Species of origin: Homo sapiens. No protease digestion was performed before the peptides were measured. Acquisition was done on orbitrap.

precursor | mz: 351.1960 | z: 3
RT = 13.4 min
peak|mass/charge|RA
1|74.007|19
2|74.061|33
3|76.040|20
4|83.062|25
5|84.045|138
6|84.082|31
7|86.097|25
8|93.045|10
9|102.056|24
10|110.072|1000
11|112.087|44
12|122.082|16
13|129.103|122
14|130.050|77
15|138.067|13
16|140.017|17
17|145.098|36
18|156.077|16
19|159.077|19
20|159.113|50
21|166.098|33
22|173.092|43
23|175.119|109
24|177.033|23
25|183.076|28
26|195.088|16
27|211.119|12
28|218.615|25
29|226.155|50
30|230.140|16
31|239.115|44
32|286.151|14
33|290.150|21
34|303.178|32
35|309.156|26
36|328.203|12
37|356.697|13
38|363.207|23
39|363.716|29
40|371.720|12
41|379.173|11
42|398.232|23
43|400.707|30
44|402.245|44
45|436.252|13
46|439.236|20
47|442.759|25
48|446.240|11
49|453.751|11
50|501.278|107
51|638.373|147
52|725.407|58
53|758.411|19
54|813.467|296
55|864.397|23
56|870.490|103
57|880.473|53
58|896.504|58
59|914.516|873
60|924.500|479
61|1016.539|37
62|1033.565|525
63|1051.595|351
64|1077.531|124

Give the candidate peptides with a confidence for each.
HTASPRVQR
Probability: 99%
Alternatives: none found

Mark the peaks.
H immonium (110.072) | y_8 (914.516) | y_7 (813.467) | y_5-NH3 (638.373) | Q-NH3 immonium (84.045) | y_1 (175.119) | y_6-NH3 (725.407) | y_8-H2O (896.504) | R-NH3 immonium (112.087) | b_2 (239.115) | y_3 (402.245) | internal TA (173.092) | internal TA-CO (145.098) | T immonium (74.061) | y_2 (303.178) | y_7-H2O^2 (398.232) | y_6-NH3^2 (363.207) | b_8^2 (439.236) | internal AS (159.077) | y_2-NH3 (286.151) | y_5^2 (328.203) | a_2 (211.119) | y_6^2 (371.720) | b_4-H2O (379.173)

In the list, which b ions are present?
b2 and b8.

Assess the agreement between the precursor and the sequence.
Theoretical m/z 351.1967; mass error -2.0 ppm.